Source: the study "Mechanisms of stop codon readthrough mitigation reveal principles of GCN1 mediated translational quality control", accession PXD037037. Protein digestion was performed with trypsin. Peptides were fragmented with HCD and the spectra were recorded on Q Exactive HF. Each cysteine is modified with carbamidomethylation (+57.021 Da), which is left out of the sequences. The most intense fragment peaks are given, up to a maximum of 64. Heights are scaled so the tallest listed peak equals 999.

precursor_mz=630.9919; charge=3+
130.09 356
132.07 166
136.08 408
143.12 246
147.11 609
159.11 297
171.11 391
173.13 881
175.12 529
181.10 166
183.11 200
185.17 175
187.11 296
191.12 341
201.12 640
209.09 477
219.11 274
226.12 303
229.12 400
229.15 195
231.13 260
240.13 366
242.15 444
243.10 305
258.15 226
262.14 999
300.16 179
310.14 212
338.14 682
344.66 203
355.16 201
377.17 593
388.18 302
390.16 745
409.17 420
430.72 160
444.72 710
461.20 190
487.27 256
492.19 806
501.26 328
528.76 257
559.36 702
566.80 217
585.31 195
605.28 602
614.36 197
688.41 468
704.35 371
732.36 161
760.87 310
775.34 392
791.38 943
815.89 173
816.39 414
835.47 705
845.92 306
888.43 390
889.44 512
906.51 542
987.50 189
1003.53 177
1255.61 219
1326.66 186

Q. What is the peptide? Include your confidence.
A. LSGLGHAHDLVSVIDDDK [confident]

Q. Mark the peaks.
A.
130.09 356 y1-NH3
132.07 166 ?
136.08 408 ?
143.12 246 int. GL-CO
147.11 609 y1
159.11 297 int. VS-CO
171.11 391 int. GL
173.13 881 a2
175.12 529 ?
181.10 166 ?
183.11 200 b2-H2O
185.17 175 ?
187.11 296 int. VS
191.12 341 ?
201.12 640 b2
209.09 477 ?
219.11 274 ?
226.12 303 ?
229.12 400 int. DL
229.15 195 ?
231.13 260 ?
240.13 366 b3-H2O
242.15 444 ?
243.10 305 ?
258.15 226 b3
262.14 999 y2
300.16 179 ?
310.14 212 ?
338.14 682 ?
344.66 203 ?
355.16 201 ?
377.17 593 y3
388.18 302 ?
390.16 745 ?
409.17 420 ?
430.72 160 ?
444.72 710 b9^2+
461.20 190 ?
487.27 256 ?
492.19 806 y4
501.26 328 b10^2+
528.76 257 ?
559.36 702 ?
566.80 217 ?
585.31 195 b12-H2O^2+
605.28 602 y5
614.36 197 ?
688.41 468 ?
704.35 371 y6
732.36 161 y13^2+
760.87 310 y14^2+
775.34 392 ?
791.38 943 y7
815.89 173 ?
816.39 414 ?
835.47 705 ?
845.92 306 y16^2+
888.43 390 b9
889.44 512 y17^2+
906.51 542 ?
987.50 189 ?
1003.53 177 y9
1255.61 219 y11
1326.66 186 y12

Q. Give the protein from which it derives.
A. Guanyl-specific ribonuclease pgl-1 (pgl-1, Q9TZQ3, Caenorhabditis elegans), residues 99 to 116.

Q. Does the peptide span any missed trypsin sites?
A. No site was missed.

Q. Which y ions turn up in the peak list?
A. y1, y2, y3, y4, y5, y6, y7, y9, y11, y12, y13, y14, y16 and y17.